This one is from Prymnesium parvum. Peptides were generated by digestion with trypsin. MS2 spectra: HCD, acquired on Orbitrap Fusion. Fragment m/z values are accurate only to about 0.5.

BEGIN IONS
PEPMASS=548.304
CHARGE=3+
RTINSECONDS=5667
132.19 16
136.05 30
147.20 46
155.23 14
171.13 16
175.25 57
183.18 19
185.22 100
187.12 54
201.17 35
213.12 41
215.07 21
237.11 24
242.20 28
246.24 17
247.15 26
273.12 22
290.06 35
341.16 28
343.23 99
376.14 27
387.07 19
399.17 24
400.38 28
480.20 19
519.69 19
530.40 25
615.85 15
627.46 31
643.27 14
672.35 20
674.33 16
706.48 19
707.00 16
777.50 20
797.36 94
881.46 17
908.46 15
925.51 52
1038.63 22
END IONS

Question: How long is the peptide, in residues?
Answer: It has 14 residues.

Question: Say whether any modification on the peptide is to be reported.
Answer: None to report.

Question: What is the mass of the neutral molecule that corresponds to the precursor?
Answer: Applying (m/z − 1.00728) × 3 yields 1641.890 Da.

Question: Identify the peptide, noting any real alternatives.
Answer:
1. VLQYTLQGLFHPAR | confident, 99%

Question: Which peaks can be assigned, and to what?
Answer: 185.22 -> a2; 343.23 -> y3; 797.36 -> y7; 175.25 -> y1; 925.51 -> y8; 213.12 -> b2; 627.46 -> y5; 136.05 -> imm Y; 341.16 -> b3; 399.17 -> y7²⁺; 1038.63 -> y9; 480.20 -> y4; 519.69 -> y9²⁺; 246.24 -> y2; 707.00 -> y12-H2O²⁺; 908.46 -> y8-NH3

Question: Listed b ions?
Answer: b2 and b3.

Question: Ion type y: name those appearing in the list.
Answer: y1, y2, y3, y4, y5, y7, y8 and y9.

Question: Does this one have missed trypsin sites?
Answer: Missed cleavages: none.

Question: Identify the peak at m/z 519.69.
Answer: m/z 519.69 represents y9²⁺, namely the last 9 residues (LQGLFHPAR), charge 2+.